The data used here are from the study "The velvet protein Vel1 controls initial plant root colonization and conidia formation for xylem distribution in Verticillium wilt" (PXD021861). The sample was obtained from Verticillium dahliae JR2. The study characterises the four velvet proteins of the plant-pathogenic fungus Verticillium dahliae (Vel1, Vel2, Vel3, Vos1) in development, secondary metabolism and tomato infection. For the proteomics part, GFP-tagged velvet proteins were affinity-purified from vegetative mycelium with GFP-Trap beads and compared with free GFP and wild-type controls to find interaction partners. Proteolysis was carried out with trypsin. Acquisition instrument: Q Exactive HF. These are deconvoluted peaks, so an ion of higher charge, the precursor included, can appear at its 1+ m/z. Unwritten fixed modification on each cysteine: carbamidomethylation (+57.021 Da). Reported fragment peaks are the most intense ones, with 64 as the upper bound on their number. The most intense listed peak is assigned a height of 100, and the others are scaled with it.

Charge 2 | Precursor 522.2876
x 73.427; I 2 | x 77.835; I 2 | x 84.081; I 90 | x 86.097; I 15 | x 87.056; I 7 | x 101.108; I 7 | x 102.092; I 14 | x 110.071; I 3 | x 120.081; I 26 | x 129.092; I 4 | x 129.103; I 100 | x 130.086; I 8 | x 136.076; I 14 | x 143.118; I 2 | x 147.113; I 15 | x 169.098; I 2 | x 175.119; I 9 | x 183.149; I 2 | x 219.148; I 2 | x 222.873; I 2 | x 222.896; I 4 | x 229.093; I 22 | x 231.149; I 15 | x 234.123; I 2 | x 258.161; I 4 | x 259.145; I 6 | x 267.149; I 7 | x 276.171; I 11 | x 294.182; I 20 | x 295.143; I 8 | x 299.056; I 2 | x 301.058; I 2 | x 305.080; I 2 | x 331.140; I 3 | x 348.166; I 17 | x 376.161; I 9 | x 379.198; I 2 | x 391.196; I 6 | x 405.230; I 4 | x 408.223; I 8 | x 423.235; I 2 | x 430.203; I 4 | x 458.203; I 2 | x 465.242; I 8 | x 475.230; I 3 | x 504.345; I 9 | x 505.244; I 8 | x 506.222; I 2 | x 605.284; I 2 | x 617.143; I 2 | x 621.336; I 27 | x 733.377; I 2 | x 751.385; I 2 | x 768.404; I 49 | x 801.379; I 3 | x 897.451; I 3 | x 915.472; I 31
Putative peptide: KFFVGGNFK 99%
Modifications: none; Precursor neutral mass: 1042.561 Da; Stretches of unproven order: V4-G5
Ion assignments:
84.081: immonium K-17
87.056: immonium N
101.108: a1
120.081: immonium F
129.103: y1-18
130.086: y1-17
147.113: y1
229.093: GGN internal
258.161: b2-18
259.145: b2-17
276.171: b2
294.182: y2
376.161: GGNF internal
391.196: y3-17
405.230: b3-18
408.223: y3
423.235: b3
465.242: y4
505.244: y5-17
621.336: y6
751.385: y7-17
768.404: y7
897.451: b8
915.472: y8